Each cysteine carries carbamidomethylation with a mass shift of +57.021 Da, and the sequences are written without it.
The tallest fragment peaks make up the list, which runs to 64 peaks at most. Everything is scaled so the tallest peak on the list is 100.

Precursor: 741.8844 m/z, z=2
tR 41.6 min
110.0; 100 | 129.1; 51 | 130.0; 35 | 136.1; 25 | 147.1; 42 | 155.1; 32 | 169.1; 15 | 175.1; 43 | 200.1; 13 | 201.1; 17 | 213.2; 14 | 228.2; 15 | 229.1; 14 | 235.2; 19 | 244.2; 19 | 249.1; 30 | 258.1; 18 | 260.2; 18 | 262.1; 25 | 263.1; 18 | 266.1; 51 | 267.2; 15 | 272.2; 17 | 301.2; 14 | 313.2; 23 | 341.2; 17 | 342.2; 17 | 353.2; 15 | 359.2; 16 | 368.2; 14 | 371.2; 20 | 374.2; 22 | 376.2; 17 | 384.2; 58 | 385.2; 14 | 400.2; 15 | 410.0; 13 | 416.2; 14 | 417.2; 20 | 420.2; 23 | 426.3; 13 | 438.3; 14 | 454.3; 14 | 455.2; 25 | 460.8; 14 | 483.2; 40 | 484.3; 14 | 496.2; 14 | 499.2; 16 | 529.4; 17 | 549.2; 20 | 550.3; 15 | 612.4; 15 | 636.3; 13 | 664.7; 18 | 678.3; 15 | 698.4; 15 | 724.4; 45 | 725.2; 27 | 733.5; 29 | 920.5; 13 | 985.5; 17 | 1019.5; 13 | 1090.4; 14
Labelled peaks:
147.1,y1
262.1,y2
420.2,y4
549.2,y5
266.1,b2
129.1,y1-H2O
249.1,b2-NH3
376.2,b3-H2O
Shortlist: {"HQQAGLSLVESADK": "90%"}
Modified residues: none | Theoretical neutral mass: 1481.7474 Da | Matched intensity: 18% | Neutral mass: 1481.754 Da | Order not shown by the fragments: H1-Q2, Q3-V9, S11-A12

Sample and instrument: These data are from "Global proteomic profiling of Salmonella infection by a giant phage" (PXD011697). Species: Salmonella phage SPN3US. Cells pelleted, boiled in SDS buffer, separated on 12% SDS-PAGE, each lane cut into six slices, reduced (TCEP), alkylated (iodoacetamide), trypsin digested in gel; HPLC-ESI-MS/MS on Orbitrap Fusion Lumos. Experimental condition: material: cells; medium: M9CA medium with glucose. For digestion, trypsin was used. Spectrometer: Orbitrap Fusion Lumos. Low-resolution MS/MS; allow 0.5 m/z on fragment masses.